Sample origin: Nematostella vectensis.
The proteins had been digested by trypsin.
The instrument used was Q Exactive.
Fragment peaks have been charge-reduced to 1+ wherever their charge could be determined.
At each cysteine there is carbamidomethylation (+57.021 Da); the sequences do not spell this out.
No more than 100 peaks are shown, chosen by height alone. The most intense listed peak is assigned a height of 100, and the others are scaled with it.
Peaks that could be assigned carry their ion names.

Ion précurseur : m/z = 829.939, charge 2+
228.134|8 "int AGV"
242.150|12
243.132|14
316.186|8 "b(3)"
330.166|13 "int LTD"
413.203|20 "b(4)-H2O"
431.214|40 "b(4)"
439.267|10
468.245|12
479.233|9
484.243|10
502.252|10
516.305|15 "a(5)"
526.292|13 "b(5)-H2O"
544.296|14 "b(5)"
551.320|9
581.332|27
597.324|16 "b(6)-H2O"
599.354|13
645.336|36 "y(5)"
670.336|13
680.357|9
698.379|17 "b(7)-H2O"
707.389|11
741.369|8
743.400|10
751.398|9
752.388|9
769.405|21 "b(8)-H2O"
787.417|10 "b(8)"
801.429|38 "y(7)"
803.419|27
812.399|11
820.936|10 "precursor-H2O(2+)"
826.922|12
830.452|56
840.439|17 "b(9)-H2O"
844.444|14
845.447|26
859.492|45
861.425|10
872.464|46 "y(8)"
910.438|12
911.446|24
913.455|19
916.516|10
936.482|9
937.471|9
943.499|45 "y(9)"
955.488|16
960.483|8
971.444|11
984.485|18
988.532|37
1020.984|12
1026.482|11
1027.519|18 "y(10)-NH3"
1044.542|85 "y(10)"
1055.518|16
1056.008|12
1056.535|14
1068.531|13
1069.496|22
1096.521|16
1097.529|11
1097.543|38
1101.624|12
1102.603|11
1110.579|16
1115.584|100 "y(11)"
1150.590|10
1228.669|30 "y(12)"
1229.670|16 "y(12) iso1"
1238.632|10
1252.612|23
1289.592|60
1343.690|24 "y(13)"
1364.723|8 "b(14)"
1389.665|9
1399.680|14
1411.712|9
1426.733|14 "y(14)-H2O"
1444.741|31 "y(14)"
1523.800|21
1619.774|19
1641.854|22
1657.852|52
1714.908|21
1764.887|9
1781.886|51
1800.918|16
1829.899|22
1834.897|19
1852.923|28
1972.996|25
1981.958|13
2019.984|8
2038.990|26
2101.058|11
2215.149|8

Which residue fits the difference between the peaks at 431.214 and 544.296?
They sit 113.082 apart, and that matches leucine or isoleucine (L/I) (residue mass 113.084).

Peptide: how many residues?
Residue count: 16.

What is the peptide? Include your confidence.
TLTDIATAAGVHVNYL
Confidence in the match: 99%

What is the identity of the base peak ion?
The peak at m/z 1115.584 is the ion y(11), which here means the last 11 residues (ATAAGVHVNYL), charge 1+.

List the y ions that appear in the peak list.
y5, y7, y8, y9, y10, y11, y12, y13 and y14.